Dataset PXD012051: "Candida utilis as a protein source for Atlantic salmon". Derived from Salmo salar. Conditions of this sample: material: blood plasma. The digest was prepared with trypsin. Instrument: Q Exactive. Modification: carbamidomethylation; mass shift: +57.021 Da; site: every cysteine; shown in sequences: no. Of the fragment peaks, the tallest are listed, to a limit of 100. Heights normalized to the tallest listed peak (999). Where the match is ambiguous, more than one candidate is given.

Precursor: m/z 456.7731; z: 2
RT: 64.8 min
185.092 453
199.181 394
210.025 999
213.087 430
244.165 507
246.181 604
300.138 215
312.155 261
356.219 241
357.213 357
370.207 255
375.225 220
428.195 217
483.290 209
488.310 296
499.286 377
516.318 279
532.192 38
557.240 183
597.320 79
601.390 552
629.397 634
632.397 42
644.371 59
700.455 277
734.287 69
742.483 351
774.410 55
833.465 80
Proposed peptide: DPVLIEVK (near certain)
Theoretical neutral mass: 911.5328 Da
Matched intensity: 42%
Bonds covered: 5 of 7
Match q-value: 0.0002
Protein match: EGF-like domain-containing protein (LOC106606371, A0A1S3S0Q1)
Protein positions: 96-103
Protein's organism: Salmo salar
Cleavage: one end was not made by the enzyme
Residues the ladder does not order: D1-P2, V7-K8
What each peak is:
y2 246.181
y3 375.225
y4 488.310
y5 601.390
y6 700.455
b2 213.087
b3 312.155
y3-H2O 357.213
a2 185.092
LIE internal 356.219